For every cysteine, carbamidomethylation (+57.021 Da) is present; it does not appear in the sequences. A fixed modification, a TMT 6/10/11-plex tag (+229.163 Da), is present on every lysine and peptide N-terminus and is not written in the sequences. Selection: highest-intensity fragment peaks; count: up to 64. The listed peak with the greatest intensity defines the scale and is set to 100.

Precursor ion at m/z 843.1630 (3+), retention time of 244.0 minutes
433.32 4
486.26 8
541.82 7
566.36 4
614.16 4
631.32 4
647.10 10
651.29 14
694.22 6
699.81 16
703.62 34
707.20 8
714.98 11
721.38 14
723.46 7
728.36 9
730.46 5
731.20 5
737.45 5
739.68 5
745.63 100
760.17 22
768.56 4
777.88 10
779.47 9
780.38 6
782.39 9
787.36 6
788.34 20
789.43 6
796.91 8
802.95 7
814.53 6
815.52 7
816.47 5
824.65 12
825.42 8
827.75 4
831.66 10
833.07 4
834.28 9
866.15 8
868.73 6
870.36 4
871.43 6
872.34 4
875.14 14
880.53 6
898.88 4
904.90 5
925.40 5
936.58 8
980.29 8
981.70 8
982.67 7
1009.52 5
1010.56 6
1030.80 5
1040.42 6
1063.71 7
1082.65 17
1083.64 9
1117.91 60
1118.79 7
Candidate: GLLPEELTPLILETQKQF, 99%
PTMs: only the fixed ones; Chemical formula: C112[13C]8H197N23[15N]2O33; Error: -1.7 ppm; Cleavages seen: 9 of 17; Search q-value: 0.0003; Protein's organism: Rattus norvegicus; Neutral mass: 2526.467 Da
Explained peaks: 651.29 y(3); 779.47 y(4); 880.53 y(5); 1009.52 y(6); 723.46 y(10)^2+; 981.70 b(7); 1082.65 b(8); 647.10 b(10)^2+; 703.62 b(11)^2+; 760.17 b(12)^2+; 824.65 b(13)^2+; 875.14 b(14)^2+; 1117.91 b(16)^2+; 721.38 b(5)-H2O; 1083.64 b(8) iso1

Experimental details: The sample was taken from Rattus norvegicus. Conditions of this sample: strain: Han Wistar (RjHan:WI); time: 12 weeks on diet; diet: CDAA and CSAA animals mixed in one TMT plex. The peptides result from digestion with trypsin. The spectra come from Orbitrap Fusion Lumos, and fragmentation was by CID. Fragment masses are of low resolution, good to about 0.5 m/z.